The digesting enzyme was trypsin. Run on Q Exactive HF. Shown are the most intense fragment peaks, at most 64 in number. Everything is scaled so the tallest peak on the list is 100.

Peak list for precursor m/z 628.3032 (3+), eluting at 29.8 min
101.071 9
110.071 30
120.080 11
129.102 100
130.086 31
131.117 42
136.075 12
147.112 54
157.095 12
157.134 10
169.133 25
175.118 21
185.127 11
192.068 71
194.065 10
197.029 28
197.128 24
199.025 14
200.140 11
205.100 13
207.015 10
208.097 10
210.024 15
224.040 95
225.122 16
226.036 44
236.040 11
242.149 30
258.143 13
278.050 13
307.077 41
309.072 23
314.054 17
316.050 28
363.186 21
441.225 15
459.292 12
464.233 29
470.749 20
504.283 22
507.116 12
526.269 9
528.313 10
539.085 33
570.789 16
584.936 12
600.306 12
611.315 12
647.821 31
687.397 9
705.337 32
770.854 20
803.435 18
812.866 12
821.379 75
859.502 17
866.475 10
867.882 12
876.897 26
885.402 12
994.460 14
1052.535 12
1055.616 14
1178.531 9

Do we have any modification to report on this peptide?
No modifications to list.

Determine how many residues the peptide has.
Number of residues: 16.

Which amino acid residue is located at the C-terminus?
Lysine, i.e. K.

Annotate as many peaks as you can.
y(1)-H2O (129.102); y(14)^2 (821.379); y(1) (147.112); y(12)^2 (705.337); y(1)-NH3 (130.086); y(11)^2 (647.821); b(2) (242.149); y(4) (464.233); y(15)-NH3^2 (876.897); y(3) (363.186); y(13)^2 (770.854); b(2)-NH3 (225.122); y(2)-H2O (258.143); y(9) (1052.535); y(14)-NH3^2 (812.866); y(15)^2 (885.402); F immonium (120.080); y(7) (866.475); Q immonium (101.071)

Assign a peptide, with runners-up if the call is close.
IQTMDNQADRFVTSEK, very high, 99%

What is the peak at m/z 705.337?
Identity of m/z 705.337: y(12)^2 - the last 12 residues (DNQADRFVTSEK), charge 2+.

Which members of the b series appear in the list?
b2.

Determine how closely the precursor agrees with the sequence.
Theory gives m/z 628.3036; the error is then -0.7 ppm.

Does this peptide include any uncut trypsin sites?
Number missed: 1, directly after R10.